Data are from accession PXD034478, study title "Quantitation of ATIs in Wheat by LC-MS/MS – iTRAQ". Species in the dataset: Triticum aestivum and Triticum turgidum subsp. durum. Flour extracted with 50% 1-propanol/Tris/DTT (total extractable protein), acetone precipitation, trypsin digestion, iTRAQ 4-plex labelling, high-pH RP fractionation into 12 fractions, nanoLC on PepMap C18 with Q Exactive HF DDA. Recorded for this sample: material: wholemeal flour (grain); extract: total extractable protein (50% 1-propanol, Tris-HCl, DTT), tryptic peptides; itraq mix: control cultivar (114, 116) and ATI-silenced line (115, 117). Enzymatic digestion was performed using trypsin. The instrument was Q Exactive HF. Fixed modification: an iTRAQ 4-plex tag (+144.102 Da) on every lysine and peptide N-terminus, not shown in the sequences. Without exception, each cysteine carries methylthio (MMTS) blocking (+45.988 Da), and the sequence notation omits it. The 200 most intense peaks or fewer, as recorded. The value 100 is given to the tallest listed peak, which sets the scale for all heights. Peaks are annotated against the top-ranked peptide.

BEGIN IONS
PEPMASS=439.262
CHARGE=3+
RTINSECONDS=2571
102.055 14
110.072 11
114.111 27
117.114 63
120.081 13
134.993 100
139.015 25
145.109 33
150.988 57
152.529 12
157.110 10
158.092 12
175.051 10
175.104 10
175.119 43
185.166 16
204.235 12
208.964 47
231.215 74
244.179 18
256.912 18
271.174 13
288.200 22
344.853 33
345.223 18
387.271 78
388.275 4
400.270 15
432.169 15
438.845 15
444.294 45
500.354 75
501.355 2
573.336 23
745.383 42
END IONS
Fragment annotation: imm. E 102.055; tag reporter 114.111; tag reporter 117.114; tag ion 145.109; y1-H2O 157.110; y1-NH3 158.092; y1 175.119; b1 244.179; y2-NH3 271.174; y2 288.200; b2 345.223; y3 387.271; y3 M+1 388.275; b3 444.294; y4 500.354; y4 M+1 501.355; b4 573.336; b6 745.383
Sequence: VTVEDGALVIR
Estimated probability: 99%
Chemical formula: C55[13C]3H102N15[15N]O18; Theoretical neutral mass: 1314.7629 Da; Intensity explained: 53%; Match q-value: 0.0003